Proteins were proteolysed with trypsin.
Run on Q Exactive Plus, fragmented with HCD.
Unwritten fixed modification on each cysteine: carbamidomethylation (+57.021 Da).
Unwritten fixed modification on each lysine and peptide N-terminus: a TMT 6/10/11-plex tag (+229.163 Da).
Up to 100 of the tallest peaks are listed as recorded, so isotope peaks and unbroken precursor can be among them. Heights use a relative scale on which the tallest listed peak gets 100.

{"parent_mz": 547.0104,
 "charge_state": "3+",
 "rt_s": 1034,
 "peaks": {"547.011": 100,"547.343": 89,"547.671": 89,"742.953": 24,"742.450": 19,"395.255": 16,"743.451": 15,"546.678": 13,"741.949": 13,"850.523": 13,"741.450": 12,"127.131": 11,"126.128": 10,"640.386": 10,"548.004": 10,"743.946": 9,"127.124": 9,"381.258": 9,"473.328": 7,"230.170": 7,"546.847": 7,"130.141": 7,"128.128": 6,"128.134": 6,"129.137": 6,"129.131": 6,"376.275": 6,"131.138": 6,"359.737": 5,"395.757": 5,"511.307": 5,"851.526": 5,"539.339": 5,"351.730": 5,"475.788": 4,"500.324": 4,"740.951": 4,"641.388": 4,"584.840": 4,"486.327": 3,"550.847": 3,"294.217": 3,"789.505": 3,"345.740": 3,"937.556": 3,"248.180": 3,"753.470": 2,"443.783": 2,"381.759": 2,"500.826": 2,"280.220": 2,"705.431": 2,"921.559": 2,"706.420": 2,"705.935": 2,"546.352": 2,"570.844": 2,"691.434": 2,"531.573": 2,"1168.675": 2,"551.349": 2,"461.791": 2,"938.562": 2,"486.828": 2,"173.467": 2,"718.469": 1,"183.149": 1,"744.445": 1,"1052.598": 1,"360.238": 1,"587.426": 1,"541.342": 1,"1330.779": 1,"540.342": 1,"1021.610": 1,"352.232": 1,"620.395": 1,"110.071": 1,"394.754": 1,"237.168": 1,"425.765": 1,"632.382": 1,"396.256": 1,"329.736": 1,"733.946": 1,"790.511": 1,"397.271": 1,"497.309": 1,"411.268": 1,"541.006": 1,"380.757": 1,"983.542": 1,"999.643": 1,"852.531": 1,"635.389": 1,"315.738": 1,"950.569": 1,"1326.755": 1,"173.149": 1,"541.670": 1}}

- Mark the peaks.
  376.275 y1 +K | 539.339 y2 +Y | 640.386 y3 +T | 753.470 y4 +I | 850.523 y5 +P | 425.765 y5++ | 921.559 y6 +A | 1052.598 y7 +M | 587.426 b1 +K | 294.217 b1++ | 718.469 b2 +M | 359.737 b2++ | 789.505 b3 +A | 395.255 b3++ | 443.783 b4++ +P | 999.643 b5 +I | 500.324 b5++ | 550.847 b6++ +T | 632.382 b7++ +Y | 541.006 parent-H2O+++ | 547.011 parent+++ | 230.170 intact tag | 126.128 tag reporter | 127.124 tag reporter | 127.131 tag reporter | 128.128 tag reporter | 128.134 tag reporter | 129.131 tag reporter | 129.137 tag reporter | 130.141 tag reporter | 131.138 tag reporter | 360.238 b2++ isotope | 395.757 b3++ isotope | 396.256 b3++ 2nd isotope | 500.826 b5++ isotope | 540.342 y2 isotope | 541.342 parent-H2O+++ isotope | 547.343 parent+++ isotope | 551.349 b6++ isotope | 641.388 y3 isotope | 790.511 b3 isotope | 851.526 y5 isotope | 852.531 y5 2nd isotope

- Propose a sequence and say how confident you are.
  KMAPITYK
Est. probability: 99%
Probable second peptide in the scan: KAYEAFPK/3 at m/z 547.67, with 473.328 y2 | 620.395 y3 | 691.434 y4 | 950.569 b4 | 983.542 y6 | 1021.610 b5 | 1168.675 b6